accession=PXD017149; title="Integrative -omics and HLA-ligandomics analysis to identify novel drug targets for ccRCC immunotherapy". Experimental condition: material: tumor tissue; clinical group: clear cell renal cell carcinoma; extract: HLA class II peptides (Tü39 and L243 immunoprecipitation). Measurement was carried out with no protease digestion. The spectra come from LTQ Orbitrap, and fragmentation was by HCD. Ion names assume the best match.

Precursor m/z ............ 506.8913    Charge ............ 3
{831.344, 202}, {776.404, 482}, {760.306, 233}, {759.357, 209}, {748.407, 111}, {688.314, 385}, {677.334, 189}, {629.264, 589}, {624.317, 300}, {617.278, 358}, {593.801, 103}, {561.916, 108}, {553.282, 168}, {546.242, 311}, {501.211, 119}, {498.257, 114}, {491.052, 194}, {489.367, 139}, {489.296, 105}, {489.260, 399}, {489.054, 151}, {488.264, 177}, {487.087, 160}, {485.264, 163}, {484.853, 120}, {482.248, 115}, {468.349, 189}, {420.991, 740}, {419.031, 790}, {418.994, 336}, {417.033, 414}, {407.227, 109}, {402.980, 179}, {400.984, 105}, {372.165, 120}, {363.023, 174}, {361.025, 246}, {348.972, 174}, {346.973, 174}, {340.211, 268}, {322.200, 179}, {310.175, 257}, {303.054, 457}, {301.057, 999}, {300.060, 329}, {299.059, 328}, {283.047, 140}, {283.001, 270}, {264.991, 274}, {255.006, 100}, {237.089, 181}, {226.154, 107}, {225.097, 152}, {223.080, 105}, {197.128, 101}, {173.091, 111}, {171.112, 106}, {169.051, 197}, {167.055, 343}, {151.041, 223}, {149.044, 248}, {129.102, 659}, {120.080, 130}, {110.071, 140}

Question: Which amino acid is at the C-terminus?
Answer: Arginine, written R.

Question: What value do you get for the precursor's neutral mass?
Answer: Multiplying (m/z − 1.00728) by 3 gives a neutral mass of 1517.652 Da.

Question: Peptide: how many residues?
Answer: The peptide is 13 residues long.

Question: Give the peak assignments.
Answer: 629.264 = b5 | 688.314 = y6 | 617.278 = y5 | 546.242 = y4 | 624.317 = y6-CH4SO | 760.306 = b6 | 759.357 = y7 | 831.344 = b7 | 553.282 = y5-CH4SO | 225.097 = b2 | 110.071 = immonium H | 120.080 = immonium F | 372.165 = b3 | 501.211 = b4 | 482.248 = y4-CH4SO

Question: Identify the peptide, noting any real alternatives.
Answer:
1. SHFEQMAAASM[+15.9949]HR (confidence 0.98)

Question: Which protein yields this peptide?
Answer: Sulfhydryl oxidase 1 (QSOX1, O00391), residues 454 to 466.

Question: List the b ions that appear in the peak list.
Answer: b2, b3, b4, b5, b6 and b7.